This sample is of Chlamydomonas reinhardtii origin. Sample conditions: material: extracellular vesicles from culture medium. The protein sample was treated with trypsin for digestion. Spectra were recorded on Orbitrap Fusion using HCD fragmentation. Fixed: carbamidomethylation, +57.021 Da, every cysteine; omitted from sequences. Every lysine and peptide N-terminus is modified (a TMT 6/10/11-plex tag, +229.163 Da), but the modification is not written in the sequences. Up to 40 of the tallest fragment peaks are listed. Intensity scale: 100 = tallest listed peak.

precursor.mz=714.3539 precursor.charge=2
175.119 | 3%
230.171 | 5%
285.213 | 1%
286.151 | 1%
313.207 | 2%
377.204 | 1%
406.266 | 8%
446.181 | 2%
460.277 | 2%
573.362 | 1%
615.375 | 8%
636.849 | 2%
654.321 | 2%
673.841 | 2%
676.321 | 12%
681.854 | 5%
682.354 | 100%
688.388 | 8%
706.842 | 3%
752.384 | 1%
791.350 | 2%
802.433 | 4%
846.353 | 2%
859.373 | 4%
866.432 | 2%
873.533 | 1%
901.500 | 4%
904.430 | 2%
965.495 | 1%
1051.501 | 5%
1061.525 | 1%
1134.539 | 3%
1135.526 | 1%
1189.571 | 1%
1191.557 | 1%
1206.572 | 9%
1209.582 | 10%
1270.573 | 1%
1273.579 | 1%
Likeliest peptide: M[Oxidation]FIDNVCQR
Estimated probability: 0.90
Formula: C57[13C]4H99N16[15N]O18S2
Calculated monoisotopic mass: 1426.6900 Da
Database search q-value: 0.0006
Protein: C-type lectin domain-containing protein (CHLRE_03g155750v5, A0A2K3DW02)
Protein positions: 115-123
Precursor neutral mass: 1426.693 Da
Residues the ladder does not order: C7-Q8
Labelled peaks: 175.12 = y1; 230.17 = tag ion; 286.15 = y2-NH3; 377.20 = b1; 446.18 = y3-NH3; 460.28 = b2-CH4SO; 573.36 = b3-CH4SO; 676.32 = y5; 682.35 = precursor-CH4SO++; 688.39 = b4-CH4SO; 752.38 = b4; 791.35 = y6; 802.43 = b5-CH4SO; 866.43 = b5; 901.50 = b6-CH4SO; 904.43 = y7; 965.50 = b6; 1051.50 = y8; 1061.53 = b7-CH4SO